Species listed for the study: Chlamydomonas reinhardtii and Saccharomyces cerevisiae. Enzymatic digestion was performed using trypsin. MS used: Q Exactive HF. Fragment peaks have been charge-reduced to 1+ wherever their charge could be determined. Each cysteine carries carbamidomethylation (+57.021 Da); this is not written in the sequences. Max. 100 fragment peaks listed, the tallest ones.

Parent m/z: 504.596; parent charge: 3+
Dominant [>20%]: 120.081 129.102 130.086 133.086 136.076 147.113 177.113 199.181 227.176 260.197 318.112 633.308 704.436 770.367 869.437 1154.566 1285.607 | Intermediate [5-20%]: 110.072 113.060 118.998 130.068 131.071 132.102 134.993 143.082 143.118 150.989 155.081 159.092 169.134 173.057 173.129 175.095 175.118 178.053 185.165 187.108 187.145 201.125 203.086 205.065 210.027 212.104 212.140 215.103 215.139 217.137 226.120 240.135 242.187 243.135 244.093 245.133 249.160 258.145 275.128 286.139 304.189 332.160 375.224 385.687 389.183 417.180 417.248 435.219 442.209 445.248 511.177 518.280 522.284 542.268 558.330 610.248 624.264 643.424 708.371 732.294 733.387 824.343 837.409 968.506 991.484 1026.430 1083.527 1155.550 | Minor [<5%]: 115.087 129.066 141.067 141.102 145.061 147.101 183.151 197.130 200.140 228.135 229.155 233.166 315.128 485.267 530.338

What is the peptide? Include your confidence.
LLMADVVHDEELK (prob. 99%)

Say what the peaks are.
imm. H	110.072
y1-H2O	129.102
y1-NH3	130.086
y1	147.113
a2	199.181
b2	227.176
y2-H2O	242.187
y2	260.197
int(ADV)	286.139
int(MAD)	318.112
y6++	385.687
int(MADV)	417.180
y7++	435.219
int(HDEE)	511.177
y4	518.280
y9++	542.268
y5	633.308
y6	770.367
y7	869.437
y8	968.506
y9	1083.527
y10	1154.566
y11	1285.607

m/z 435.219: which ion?
For m/z 435.219, the assignment is y7++: the last 7 residues (VHDEELK), charge 2+.

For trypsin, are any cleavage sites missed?
Count: 0.